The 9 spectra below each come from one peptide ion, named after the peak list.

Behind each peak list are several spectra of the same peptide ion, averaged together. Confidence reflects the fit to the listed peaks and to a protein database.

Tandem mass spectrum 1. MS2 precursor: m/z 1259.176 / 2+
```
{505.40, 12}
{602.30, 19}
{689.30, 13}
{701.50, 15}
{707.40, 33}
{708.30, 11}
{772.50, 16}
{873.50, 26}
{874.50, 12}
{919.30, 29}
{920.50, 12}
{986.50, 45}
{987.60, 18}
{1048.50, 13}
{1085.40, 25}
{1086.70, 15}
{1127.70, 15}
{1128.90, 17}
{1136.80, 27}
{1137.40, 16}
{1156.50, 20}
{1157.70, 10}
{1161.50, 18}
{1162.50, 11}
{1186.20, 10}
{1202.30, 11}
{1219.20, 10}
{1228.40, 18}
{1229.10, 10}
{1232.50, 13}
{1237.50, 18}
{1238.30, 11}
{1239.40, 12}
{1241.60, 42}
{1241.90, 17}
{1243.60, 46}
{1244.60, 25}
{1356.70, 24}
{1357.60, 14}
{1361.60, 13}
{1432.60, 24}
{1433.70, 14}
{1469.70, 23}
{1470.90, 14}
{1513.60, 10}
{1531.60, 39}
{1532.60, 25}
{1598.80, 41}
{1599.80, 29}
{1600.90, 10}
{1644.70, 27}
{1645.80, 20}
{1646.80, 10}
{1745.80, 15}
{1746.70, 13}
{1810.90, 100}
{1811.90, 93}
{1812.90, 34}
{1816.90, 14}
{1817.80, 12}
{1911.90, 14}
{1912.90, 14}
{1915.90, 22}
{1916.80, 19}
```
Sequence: GGFKDTTPDELLSAVLTAVLQDVK (99%)
Assigned peaks: {"y5": 602.30, "b7-H2O": 689.30, "b7": 707.40, "b7 isotope": 708.30, "y8 or b17^2+": 873.50, "b9": 919.30, "y9": 986.50, "y9 isotope": 987.60, "y10": 1085.40, "y11": 1156.50, "y11 isotope": 1157.70, "b11": 1161.50, "b11 isotope": 1162.50, "b23^2+": 1186.20, "y22^2+": 1202.30, "y12": 1243.60, "y12 isotope": 1244.60, "y13": 1356.70, "y13 isotope": 1357.60, "b13": 1361.60, "b14": 1432.60, "b14 isotope": 1433.70, "y14": 1469.70, "b15-H2O": 1513.60, "b15": 1531.60, "b15 isotope": 1532.60, "y15": 1598.80, "y15 isotope": 1599.80, "b16": 1644.70, "b16 isotope": 1645.80, "b17": 1745.80, "b17 isotope": 1746.70, "y17": 1810.90, "y17 isotope": 1811.90, "b18": 1816.90, "b18 isotope": 1817.80, "y18": 1911.90, "y18 isotope": 1912.90, "b19": 1915.90, "b19 isotope": 1916.80}

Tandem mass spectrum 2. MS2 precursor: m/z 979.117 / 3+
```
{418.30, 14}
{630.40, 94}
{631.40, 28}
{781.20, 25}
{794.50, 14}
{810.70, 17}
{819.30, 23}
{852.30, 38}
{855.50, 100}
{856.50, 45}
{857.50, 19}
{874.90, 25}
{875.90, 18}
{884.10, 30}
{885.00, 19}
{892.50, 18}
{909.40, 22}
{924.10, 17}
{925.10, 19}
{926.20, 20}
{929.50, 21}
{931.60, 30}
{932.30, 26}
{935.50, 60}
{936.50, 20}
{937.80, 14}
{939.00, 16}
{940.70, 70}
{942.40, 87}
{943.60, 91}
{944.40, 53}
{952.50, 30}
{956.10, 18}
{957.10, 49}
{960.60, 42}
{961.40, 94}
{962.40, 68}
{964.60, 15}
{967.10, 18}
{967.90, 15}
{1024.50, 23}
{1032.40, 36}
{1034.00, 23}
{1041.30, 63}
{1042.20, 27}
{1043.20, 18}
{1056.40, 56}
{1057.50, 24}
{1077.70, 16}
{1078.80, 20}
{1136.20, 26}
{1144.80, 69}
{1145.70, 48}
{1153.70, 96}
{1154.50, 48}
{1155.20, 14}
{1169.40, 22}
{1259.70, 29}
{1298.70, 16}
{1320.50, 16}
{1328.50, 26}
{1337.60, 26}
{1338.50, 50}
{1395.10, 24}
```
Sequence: DQHGTLEAGPLNDTGMELNSPQPDGVDK (90%)
Assigned peaks: {"y4": 418.30, "y6": 630.40, "y6 isotope": 631.40, "b7": 781.20, "y15^2+": 794.50, "b16^2+": 819.30, "b8 or y16^2+": 852.30, "y8": 855.50, "y8 isotope": 856.50, "b17-H2O^2+": 874.90, "b17^2+": 884.10, "b9": 909.40, "b18-H2O^2+": 931.60, "b18^2+ or y27^3+": 940.70, "y9": 942.40, "b20^2+": 1041.30, "y10": 1056.40, "y10 isotope": 1057.50, "b22^2+": 1153.70, "y11": 1169.40, "b24^2+": 1259.70, "y12": 1298.70, "b26^2+ or y26-H2O^2+": 1337.60, "b27^2+": 1395.10}

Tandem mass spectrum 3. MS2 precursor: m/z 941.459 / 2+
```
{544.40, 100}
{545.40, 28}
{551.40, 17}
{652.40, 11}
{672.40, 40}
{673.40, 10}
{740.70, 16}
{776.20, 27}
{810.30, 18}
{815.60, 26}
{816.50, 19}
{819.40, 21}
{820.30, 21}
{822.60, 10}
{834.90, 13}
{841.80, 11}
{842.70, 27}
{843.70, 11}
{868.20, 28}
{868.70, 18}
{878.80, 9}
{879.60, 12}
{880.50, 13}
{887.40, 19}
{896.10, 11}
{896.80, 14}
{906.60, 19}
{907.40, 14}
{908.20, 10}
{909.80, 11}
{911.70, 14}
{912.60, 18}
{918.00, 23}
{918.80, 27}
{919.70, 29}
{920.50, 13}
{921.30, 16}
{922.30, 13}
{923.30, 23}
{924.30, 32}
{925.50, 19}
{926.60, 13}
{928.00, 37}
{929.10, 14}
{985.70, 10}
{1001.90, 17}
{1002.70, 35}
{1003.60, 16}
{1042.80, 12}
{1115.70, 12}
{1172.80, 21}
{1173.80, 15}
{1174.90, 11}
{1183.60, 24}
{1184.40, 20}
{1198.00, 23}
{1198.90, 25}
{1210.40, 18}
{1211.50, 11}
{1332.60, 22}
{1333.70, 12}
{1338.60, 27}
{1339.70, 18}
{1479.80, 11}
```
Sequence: FPSAFC[+57.0215]GIC[+57.0215]GLKPTGNR (99%)
Assigned peaks: {"y5": 544.40, "y5 isotope": 545.40, "y6": 672.40, "y6 isotope": 673.40, "y13^2+": 740.70, "y14^2+": 776.20, "y8": 842.70, "y8 isotope": 843.70, "y16^2+": 868.20, "b8": 880.50, "y9": 1002.70, "y9 isotope": 1003.60, "y10": 1115.70, "y11": 1172.80, "y11 isotope": 1173.80, "y12": 1332.60, "y12 isotope": 1333.70, "b12": 1338.60, "b12 isotope": 1339.70, "y13": 1479.80}

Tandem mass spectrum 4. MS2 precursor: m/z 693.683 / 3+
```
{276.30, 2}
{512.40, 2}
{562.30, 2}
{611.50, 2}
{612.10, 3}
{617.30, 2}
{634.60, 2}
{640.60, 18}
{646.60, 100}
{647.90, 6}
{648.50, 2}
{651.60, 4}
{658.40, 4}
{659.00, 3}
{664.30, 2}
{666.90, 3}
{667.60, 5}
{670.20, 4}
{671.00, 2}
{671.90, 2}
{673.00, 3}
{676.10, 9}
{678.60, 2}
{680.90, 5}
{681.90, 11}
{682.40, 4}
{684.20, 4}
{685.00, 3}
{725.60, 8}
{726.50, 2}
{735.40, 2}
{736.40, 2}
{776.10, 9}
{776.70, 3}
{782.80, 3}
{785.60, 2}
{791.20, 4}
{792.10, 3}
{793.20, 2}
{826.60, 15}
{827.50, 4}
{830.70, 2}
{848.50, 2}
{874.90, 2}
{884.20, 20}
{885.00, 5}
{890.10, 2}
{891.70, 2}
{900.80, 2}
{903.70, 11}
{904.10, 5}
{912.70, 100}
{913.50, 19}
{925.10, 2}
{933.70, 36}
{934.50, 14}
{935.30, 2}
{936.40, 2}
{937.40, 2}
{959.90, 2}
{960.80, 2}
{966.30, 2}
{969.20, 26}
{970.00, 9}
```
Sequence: AAIGDTTVQDIQYSPDTRK (90%)
Assigned peaks: {"y17^3+": 646.60, "y11^2+": 676.10, "y12^2+": 725.60, "y13^2+": 776.10, "y14^2+": 826.60, "y15^2+": 884.20, "y16-H2O^2+": 903.70, "y16^2+": 912.70, "y17^2+": 969.20}

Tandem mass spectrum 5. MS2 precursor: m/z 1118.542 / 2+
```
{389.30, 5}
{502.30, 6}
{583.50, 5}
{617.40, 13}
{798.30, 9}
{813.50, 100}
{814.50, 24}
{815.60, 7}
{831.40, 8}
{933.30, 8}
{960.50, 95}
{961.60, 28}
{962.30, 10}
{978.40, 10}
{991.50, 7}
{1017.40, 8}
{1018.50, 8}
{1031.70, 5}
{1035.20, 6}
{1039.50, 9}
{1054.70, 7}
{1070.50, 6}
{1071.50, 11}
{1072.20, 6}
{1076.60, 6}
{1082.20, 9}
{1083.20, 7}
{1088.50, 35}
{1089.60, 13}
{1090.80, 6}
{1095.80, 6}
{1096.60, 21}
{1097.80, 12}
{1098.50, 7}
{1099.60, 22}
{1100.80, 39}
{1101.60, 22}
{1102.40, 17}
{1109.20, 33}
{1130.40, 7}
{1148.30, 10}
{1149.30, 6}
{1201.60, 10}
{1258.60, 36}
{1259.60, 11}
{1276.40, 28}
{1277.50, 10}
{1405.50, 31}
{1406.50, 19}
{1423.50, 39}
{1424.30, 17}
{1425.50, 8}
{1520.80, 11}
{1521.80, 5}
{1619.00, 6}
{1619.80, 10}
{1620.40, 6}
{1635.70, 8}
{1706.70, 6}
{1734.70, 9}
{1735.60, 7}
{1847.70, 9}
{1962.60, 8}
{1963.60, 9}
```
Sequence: EALTDADDFGLQFPVDLDVR (99%)
Assigned peaks: {"y3": 389.30, "y5": 617.40, "y7": 813.50, "y7 isotope": 814.50, "b8": 831.40, "y8": 960.50, "y8 isotope": 961.60, "y17^2+": 962.30, "b9": 978.40, "b10-H2O": 1017.40, "y18^2+": 1018.50, "b10": 1035.20, "y9-H2O": 1070.50, "y9-NH3": 1071.50, "y9": 1088.50, "y9 isotope": 1089.60, "prec-H2O^2+": 1109.20, "b11-H2O": 1130.40, "b11": 1148.30, "b11 isotope": 1149.30, "y10": 1201.60, "y11": 1258.60, "y11 isotope": 1259.60, "b12": 1276.40, "b12 isotope": 1277.50, "y12": 1405.50, "b13": 1423.50, "b13 isotope": 1424.30, "y13": 1520.80, "y13 isotope": 1521.80, "b15": 1619.80, "y14": 1635.70, "b16": 1734.70, "b16 isotope": 1735.60, "b17": 1847.70, "b18": 1962.60, "b18 isotope": 1963.60}

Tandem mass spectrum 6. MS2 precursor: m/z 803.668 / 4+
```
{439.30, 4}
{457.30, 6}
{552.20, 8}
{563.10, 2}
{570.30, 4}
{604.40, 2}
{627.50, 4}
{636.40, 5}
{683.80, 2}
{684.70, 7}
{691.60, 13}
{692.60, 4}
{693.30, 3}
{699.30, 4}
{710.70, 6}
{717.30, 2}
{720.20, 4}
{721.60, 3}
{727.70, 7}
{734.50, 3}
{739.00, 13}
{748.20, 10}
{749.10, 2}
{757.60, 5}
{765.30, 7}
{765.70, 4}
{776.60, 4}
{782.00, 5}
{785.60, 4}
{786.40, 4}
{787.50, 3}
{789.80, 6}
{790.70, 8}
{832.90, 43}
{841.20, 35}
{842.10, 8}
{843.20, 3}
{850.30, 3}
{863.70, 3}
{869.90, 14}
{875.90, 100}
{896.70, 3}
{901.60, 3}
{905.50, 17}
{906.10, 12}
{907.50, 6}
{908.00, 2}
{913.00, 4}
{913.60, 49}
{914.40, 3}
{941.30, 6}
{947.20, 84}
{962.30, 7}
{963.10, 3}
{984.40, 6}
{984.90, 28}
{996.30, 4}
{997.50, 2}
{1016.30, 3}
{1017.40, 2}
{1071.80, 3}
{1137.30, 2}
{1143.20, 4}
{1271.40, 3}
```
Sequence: EMITLETTLEKLEGELQEANQSHQALKK (99%)
Assigned peaks: {"y12^2+": 691.60, "b6-H2O": 699.30, "b6": 717.30, "y13^2+": 748.20, "y22^3+": 832.90, "y15^2+": 841.20, "b23^3+ or y23^3+": 875.90, "y16^2+": 905.50, "y24^3+": 913.60, "y25^3+": 947.20, "y26^3+": 984.90}

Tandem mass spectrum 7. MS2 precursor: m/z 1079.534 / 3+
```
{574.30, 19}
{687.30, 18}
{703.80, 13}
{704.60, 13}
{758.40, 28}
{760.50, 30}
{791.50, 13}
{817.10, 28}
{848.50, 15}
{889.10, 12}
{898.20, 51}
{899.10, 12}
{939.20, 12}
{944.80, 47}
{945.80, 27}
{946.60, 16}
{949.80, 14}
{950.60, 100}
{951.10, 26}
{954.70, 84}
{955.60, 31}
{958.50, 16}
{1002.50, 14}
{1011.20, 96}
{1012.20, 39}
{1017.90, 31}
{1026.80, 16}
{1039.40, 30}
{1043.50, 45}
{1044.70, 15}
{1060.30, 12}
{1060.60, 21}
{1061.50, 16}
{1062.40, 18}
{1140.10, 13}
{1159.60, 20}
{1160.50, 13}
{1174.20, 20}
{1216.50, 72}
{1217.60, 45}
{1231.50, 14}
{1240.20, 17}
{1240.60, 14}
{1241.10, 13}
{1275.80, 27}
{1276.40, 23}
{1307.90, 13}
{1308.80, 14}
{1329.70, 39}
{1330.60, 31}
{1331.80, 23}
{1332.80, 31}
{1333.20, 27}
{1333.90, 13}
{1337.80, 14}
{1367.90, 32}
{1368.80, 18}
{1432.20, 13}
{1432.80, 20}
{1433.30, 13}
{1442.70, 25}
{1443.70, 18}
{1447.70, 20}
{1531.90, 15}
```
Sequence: ADSDPHGPHTC[+57.0215]GHVLNVIIGSNSLALAEAQR (90%)
Assigned peaks: {"y5": 574.30, "y6": 687.30, "y7": 758.40, "b22^3+": 760.50, "b15^2+": 791.50, "b16^2+": 848.50, "b17^2+": 898.20, "b18^2+": 954.70, "y9": 958.50, "b19^2+": 1011.20, "y29^3+": 1017.90, "b20^2+": 1039.40, "b22^2+": 1140.10, "y11": 1159.60, "y11 isotope": 1160.50, "y12": 1216.50, "y12 isotope": 1217.60, "b24^2+": 1240.20, "b25^2+": 1275.80, "y25^2+": 1307.90, "y13": 1329.70, "y13 isotope": 1330.60, "b27^2+": 1367.90, "b28^2+": 1432.20, "y14": 1442.70, "y14 isotope": 1443.70, "b30^2+": 1531.90}

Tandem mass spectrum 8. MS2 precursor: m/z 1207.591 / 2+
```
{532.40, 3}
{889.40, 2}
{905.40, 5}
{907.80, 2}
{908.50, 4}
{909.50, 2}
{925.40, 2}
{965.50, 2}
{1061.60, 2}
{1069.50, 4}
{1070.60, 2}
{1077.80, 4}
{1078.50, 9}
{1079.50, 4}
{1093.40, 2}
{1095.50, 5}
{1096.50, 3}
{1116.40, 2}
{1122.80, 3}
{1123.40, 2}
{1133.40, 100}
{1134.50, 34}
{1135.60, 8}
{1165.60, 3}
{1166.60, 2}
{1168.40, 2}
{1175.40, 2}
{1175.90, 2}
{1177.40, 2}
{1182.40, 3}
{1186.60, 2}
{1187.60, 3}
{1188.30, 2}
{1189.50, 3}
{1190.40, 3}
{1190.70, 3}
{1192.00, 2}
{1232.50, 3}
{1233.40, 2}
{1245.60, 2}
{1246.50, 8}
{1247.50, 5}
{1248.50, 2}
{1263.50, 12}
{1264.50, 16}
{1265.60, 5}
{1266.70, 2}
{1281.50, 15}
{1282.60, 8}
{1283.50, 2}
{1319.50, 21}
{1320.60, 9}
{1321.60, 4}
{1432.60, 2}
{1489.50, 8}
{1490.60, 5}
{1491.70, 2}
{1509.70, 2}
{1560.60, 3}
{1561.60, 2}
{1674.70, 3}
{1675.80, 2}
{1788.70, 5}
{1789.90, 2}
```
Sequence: GLWGLVNNAGISVPMGPNEWM[+15.9949]R (85%)
Assigned peaks: {"y7": 905.40, "b9-NH3": 908.50, "b9-NH3 isotope": 909.50, "b9": 925.40, "b10-NH3": 965.50, "b11-NH3": 1078.50, "b11-NH3 isotope": 1079.50, "b11": 1095.50, "b11 isotope": 1096.50, "y9": 1133.40, "y9 isotope": 1134.50, "b12-NH3": 1165.60, "b12-NH3 isotope": 1166.60, "b12": 1182.40, "y10": 1232.50, "y10 isotope": 1233.40, "b13-H2O": 1263.50, "b13-NH3": 1264.50, "b13-NH3 isotope": 1265.60, "b13": 1281.50, "b13 isotope": 1282.60, "y11": 1319.50, "y11 isotope": 1320.60, "y12": 1432.60, "y13": 1489.50, "y13 isotope": 1490.60, "b15": 1509.70, "y14": 1560.60, "y14 isotope": 1561.60, "y15": 1674.70, "y15 isotope": 1675.80, "y16": 1788.70}

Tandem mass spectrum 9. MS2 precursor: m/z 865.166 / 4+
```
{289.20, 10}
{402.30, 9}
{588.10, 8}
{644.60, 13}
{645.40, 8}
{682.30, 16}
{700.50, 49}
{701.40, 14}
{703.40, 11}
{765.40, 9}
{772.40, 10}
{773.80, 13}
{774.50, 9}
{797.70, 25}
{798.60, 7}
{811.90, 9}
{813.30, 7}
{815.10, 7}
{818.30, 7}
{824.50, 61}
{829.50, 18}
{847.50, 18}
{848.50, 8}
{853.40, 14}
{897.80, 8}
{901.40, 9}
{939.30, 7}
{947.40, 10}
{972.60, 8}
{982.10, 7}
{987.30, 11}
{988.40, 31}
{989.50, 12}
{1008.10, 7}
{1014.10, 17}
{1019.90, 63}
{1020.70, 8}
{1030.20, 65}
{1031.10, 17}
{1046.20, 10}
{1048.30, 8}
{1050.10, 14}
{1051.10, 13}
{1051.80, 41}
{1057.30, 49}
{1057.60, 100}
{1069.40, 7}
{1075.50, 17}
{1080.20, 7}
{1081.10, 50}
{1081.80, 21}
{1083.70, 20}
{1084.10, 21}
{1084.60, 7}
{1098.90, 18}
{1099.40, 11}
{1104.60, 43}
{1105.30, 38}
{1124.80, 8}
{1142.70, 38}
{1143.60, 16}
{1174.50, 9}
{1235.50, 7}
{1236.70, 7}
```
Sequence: FYPPKVEMFFKDDANNDPQWSEEQLIAAK (99%)
Assigned peaks: {"y3": 289.20, "y4": 402.30, "y10^2+": 588.10, "y12^2+": 700.50, "b12^2+": 765.40, "y7": 772.40, "y14^2+": 815.10, "b20^3+": 824.50, "b21^3+": 853.40, "y8": 901.40, "b23^3+": 939.30, "b16^2+": 972.60, "b24^3+": 982.10, "y9": 988.40, "y9 isotope": 989.50, "b25^3+": 1019.90, "b17^2+": 1030.20, "y27^3+": 1050.10, "b26^3+": 1057.60, "b18-H2O^2+": 1069.40, "b27^3+": 1081.10, "b28^3+ or y28^3+": 1104.60, "b19^2+": 1142.70, "y10": 1174.50, "b20^2+": 1235.50}

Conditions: Sample source (organism): Rattus norvegicus. Fragmentation | CID. Fragment masses are of low resolution, good to about 0.5 m/z.